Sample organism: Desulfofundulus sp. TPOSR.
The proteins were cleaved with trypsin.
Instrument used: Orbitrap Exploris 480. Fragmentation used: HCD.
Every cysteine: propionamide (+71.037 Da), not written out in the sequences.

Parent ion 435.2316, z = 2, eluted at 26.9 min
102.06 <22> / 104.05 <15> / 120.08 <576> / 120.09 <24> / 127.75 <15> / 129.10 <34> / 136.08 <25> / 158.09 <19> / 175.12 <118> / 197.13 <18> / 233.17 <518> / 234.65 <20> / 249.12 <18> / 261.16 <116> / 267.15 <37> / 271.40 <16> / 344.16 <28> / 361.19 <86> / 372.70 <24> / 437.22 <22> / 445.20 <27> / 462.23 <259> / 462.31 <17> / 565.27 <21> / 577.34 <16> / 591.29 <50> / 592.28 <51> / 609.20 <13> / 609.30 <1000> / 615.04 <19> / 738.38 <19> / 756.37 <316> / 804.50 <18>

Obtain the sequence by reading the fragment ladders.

The precursor at m/z 435.2316, charge 2+, has a neutral mass of 868.449 Da.

From a start of water plus a proton (19.018), the y ions read from the C-terminal end:
y1 175.12: +156.10 = R
y 361.19: +186.07 = maybe W, or A + D, or E + G; order not shown
y 462.23: +101.04 = T
y 609.30: +147.07 = F
y 756.37: +147.07 = F
Last y ion to MH+: 113.09 = L/I

Reading, N- to C-terminus: LFFT<186.07>R (unresolved stretches are given as masses). L = Leu or Ile.

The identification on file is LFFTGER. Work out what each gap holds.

GE weighs 186.064, for the gap of 186.07.
The peptide's calculated mass is 868.444 Da.

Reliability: 0.99
Fragment assignments: y5 609.30, immonium F 120.08, a2 233.17, y6 756.37, y4 462.23, y1 175.12, b2 261.16, y3 361.19, y5-NH3 592.28, y5-H2O 591.29, y3-NH3 344.16, y4-NH3 445.20, immonium E 102.06, y1-NH3 158.09, int(FT) 249.12